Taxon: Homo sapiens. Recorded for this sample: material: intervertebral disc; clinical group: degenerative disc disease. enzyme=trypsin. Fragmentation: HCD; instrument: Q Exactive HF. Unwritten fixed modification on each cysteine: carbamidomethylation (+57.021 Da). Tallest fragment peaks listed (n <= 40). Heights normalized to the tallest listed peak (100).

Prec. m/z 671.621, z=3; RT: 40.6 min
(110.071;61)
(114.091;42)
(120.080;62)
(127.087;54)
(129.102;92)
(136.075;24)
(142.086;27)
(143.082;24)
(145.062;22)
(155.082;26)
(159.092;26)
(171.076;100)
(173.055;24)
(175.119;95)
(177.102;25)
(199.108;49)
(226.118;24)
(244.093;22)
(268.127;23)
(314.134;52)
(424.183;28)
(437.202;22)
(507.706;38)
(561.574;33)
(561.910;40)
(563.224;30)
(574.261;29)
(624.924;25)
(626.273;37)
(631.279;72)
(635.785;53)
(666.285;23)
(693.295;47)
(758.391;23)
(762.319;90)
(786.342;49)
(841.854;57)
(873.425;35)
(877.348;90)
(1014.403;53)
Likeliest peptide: (fo)-IGDQWDKQHDMGHMMR
Confidence: 0.80
Peaks accounted for:
175.119: y1+
877.348: y7+
762.319: y6+
631.279: y5+
110.071: H immonium
841.854: y13-NH3++
635.785: y10++
1014.403: y8+
314.134: b3+
786.342: y12++
199.108: b2+
693.295: y11++
114.091: a1+
507.706: y8++
626.273: b10++
563.224: y9-NH3++
574.261: y4+
424.183: b4-H2O+
142.086: b1+
159.092: W immonium
173.055: internal-GD
145.062: internal-GD-CO
244.093: internal-DQ
437.202: y3+